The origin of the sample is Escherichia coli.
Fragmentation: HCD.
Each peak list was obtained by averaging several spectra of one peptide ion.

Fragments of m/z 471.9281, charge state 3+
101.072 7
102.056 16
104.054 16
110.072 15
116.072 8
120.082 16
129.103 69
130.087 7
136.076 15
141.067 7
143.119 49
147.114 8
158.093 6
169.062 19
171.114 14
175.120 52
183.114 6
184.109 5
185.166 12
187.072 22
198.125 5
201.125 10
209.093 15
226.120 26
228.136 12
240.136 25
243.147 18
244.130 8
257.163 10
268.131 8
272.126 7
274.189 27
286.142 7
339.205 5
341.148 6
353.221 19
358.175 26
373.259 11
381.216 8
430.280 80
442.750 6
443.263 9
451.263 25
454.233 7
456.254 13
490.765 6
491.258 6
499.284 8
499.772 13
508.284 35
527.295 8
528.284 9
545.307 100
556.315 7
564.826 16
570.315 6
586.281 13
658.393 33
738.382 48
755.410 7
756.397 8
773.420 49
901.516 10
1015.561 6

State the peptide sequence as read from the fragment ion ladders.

Precursor m/z = 471.9281, charge = 3+, neutral mass = 1412.762 Da.

y series | from C-terminus | start H2O + H+ (19.018):
y1 175.120: +156.102 = R
y2 274.189: +99.069 = V
y3 373.259: +99.070 = V
y4 430.280: +57.021 = G
y5 545.307: +115.027 = tentatively D
y6 658.393: +113.086 = L/I
y7 773.420: +115.027 = D
y8 901.516: +128.096 = K
y9 1015.561: +114.045 = N
From the last y ion to the whole peptide (MH+): 398.21 = a gap, left open

From the N-terminus, the b series, with one proton (1.007) as its origin:
b ion 187.072: +186.065 = tentatively W, or A + D, or E + G, order unknown
b ion 286.142: +99.070 = V
b ion 756.397: +470.255 = a gap, left open

From b 286.142, y 1015.561 and the neutral mass: 113.07 = L/I

That gives [186.065 Da]VLNKDL[115.027 Da]GVVR; these steps do not settle the rest. L is written for L/I.

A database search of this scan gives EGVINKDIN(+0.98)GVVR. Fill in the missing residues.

186.065 Da is EG, whose residues add up to 186.064.
115.027 Da is N(+0.98), whose residues add up to 115.027.
Peptide mass: 1412.762 Da (calculated).

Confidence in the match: 0.99
Annotated peaks:
- a1, 102.056
- y1-NH3, 158.093
- b2-H2O, 169.062
- y1, 175.120
- b2, 187.072
- int(IN), 228.136
- int(NK), 243.147
- int(KD), 244.130
- y2-NH3, 257.163
- b3-H2O, 268.131
- int(N(+0.98)GV), 272.126
- y2, 274.189
- b3, 286.142
- int(NKD), 358.175
- y3, 373.259
- b4-H2O, 381.216
- y4, 430.280
- y8-NH3²⁺, 442.750
- y8²⁺, 451.263
- y9-NH3²⁺, 499.772
- y9²⁺, 508.284
- y5-NH3, 528.284
- y5, 545.307
- y10-NH3²⁺, 556.315
- y10²⁺, 564.826
- y6, 658.393
- b7-H2O, 738.382
- y7-H2O, 755.410
- b7, 756.397
- y7, 773.420
- y8, 901.516
- y9, 1015.561